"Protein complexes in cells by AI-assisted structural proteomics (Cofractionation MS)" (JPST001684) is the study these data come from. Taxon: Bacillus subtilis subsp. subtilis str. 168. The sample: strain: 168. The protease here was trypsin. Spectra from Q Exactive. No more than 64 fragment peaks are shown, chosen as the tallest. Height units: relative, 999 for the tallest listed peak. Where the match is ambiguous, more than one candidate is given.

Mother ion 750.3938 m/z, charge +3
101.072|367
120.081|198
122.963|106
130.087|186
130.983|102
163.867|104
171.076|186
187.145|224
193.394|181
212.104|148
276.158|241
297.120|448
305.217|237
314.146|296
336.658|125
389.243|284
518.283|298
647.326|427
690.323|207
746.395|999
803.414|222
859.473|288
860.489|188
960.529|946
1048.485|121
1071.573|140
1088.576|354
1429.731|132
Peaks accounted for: 101.072 (a1); 120.081 (Imm-F); 130.087 (y1-NH3); 276.158 (y2); 297.120 (b3-NH3); 314.146 (b3); 389.243 (y3); 518.283 (y4); 647.326 (y5); 690.323 (b6); 746.395 (y6); 803.414 (b7); 859.473 (y7); 960.529 (y8); 1048.485 (b10); 1071.573 (y9-NH3); 1088.576 (y9); 1429.731 (y13-NH3)
Sequences that fit: {"QGQFQTLSTGLQTLVEEIEK": "high"}
Theoretical neutral mass: 2248.1587 Da | Mass error: +0.4 ppm | Intensity explained: 79% | Backbone bonds with an ion: 12 of 19 | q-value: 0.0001 | Source protein: Coproporphyrinogen III oxidase (cgoX, P32397) | Position in protein: 224-243 | Stretches of unproven order: Q1-Q3, F4-T6, S8-G10, E19-K20